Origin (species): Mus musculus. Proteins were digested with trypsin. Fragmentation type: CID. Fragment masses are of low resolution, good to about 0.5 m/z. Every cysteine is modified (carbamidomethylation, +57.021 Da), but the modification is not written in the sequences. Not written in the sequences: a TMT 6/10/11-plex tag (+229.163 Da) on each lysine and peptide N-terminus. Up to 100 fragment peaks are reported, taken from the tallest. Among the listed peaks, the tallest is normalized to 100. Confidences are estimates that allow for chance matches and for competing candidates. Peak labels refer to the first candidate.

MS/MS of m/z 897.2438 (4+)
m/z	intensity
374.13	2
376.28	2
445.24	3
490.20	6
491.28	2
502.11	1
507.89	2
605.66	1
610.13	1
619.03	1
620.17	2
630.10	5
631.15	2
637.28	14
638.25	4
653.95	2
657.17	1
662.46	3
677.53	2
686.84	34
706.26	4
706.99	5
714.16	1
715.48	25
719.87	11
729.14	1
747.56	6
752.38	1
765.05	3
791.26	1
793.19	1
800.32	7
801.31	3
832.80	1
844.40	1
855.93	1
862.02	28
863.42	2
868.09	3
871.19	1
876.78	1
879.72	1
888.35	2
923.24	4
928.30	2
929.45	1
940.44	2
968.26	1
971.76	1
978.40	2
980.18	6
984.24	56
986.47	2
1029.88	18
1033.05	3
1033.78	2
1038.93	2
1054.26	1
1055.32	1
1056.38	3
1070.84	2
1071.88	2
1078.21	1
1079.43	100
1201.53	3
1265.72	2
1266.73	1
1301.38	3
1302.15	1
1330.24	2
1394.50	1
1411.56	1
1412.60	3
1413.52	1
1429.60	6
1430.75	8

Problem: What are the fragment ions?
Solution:
y1+ +K 376.28
y2+ +N 490.20
y3+ +F 637.28
y4+ +Y 800.32
y7+ +AGQ 1056.38
y10+ +PFE 1429.60
y10++ 715.48
b5++ 507.89
b8++ +PVI 662.46
b10++ +GI 747.56
b14++ 980.18
b15++ +V 1029.88
b16++ +V 1079.43
b18++ +PF 1201.53
b19++ +E 1265.72
b20++ +A 1301.38
y10-NH3+ 1412.60
y2+ 13C 491.28
y3+ 13C 638.25
y4+ 13C 801.31
y10-NH3+ 13C 1413.52

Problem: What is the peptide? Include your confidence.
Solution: NPTDKPVIGISTYNVVPFEAGQYFNK
Certainty: confident